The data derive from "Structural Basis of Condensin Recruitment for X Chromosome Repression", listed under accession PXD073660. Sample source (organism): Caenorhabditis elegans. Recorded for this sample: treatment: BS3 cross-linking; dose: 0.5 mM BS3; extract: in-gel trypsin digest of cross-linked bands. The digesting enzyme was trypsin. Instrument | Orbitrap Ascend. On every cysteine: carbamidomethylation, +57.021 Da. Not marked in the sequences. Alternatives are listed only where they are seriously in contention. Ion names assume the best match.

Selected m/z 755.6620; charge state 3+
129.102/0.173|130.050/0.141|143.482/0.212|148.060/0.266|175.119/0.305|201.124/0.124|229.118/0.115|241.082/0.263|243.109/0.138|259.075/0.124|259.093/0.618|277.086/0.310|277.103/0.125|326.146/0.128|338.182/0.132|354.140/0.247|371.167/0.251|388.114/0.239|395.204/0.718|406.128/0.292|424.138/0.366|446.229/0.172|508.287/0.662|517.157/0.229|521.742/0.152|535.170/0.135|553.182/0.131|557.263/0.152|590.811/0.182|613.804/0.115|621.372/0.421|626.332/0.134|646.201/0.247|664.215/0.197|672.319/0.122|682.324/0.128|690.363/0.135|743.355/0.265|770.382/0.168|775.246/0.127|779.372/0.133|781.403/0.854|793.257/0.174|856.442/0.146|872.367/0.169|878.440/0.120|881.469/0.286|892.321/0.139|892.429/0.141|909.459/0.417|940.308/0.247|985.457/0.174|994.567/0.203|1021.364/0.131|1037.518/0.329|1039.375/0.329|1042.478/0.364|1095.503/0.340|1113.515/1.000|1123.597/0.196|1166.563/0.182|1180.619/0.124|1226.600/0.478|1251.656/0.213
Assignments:
1113.515  b13
259.093  y2-H2O
1226.600  b14
424.138  y3
1042.478  b12
1095.503  b13-H2O
1039.375  y8
406.128  y3-H2O
148.060  y1
371.167  b5
940.308  y7
354.140  b5-NH3
664.215  y5-H2O
793.257  y6-H2O
985.457  b11
872.367  b10
130.050  y1-H2O
243.109  b4
535.170  y4-H2O
1021.364  y8-H2O
553.182  y4
277.103  y2
Interpretation: GAGGQPTTSDLGAIVEEEEM(+15.99)EE (0.99)
Elemental formula: C91H145N23O42S; Calculated mass: 2263.9638 Da; Error: +0.2 ppm; Explained intensity: 39%; Source protein: Condensin complex subunit dpy-26 (dpy-26, G5EGE9); Taxon: Caenorhabditis elegans; Neutral mass: 2263.964 Da